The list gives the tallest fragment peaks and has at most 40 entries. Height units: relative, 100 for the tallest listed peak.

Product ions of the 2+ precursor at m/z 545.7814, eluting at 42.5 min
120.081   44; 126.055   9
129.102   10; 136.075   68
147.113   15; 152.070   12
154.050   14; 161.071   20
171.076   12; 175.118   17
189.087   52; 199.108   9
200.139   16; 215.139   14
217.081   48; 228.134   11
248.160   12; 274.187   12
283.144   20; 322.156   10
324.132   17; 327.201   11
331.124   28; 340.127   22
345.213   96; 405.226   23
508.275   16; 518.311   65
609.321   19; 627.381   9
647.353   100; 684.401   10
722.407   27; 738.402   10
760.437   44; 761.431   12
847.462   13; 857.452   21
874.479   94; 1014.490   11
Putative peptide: SENLELMVR
Estimated confidence: high, 99%
Mods: none | Monoisotopic mass: 1089.5488 Da | Bonds covered: 7 of 8 | Observed mass: 1089.548 Da | Order not shown by the fragments: S1-E2
Identified fragments: y1 = 175.118, a2 = 189.087, internal NL-CO = 200.139, b2 = 217.081, internal NL = 228.134, y2 = 274.187, b3 = 331.124, y3 = 405.226, y4 = 518.311, y5 = 647.353, y6 = 760.437, y7-NH3 = 857.452, y7 = 874.479

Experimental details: The material is from Homo sapiens. These are HCD spectra.